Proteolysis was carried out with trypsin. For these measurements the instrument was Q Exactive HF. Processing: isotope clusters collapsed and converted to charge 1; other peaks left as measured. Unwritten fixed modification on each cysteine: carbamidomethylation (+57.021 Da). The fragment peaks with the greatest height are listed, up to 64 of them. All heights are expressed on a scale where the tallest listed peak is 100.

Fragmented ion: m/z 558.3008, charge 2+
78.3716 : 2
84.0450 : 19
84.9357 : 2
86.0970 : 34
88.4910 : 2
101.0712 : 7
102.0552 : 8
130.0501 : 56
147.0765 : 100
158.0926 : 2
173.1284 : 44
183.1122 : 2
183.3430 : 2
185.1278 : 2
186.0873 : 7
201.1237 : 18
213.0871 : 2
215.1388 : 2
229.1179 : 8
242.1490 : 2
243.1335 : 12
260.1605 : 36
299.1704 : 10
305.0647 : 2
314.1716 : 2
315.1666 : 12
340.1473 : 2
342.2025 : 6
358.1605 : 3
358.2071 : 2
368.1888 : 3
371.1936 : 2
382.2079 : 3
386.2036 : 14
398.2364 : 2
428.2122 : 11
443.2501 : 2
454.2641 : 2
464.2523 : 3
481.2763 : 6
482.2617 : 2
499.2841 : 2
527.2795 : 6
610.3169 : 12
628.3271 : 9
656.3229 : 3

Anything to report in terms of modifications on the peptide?
No, there is none to report.

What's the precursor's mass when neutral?
A neutral mass of 1114.587 Da follows from (m/z − 1.00728) × 2.

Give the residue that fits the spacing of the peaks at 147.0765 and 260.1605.
Difference 113.0840, in line with leucine or isoleucine (L/I) (residue mass 113.0841).

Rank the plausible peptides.
TVNALEVELQ
Assignment confidence: 0.99
Lower-ranked matches: none

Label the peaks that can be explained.
147.0765 -> y1+; 130.0501 -> y1-NH3+; 173.1284 -> a2+; 260.1605 -> y2+; 86.0970 -> imm(L/I); 84.0450 -> imm(E-H2O); 201.1237 -> b2+; 386.2036 -> b4+; 315.1666 -> b3+; 243.1335 -> y2-NH3+; 610.3169 -> b6-H2O+; 428.2122 -> internal NALE; 299.1704 -> internal NAL; 628.3271 -> b6+; 229.1179 -> internal EV; 102.0552 -> imm(E); 186.0873 -> internal NA; 101.0712 -> imm(Q); 481.2763 -> b5-H2O+; 342.2025 -> internal LEV; 358.1605 -> internal EVE; 368.1888 -> b4-H2O+; 371.1936 -> y3-H2O+; 183.1122 -> b2-H2O+; 242.1490 -> y2-H2O+; 158.0926 -> internal NA-CO; 358.2071 -> a4+; 499.2841 -> b5+; 482.2617 -> b5-NH3+; 314.1716 -> internal ALE; 185.1278 -> internal AL

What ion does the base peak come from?
The peak at m/z 147.0765 is y1+: the last residue (Q), charge 1+.

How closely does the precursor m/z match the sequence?
theoretical_mz=558.3008; error=0.0 ppm.

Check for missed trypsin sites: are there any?
Count: 0.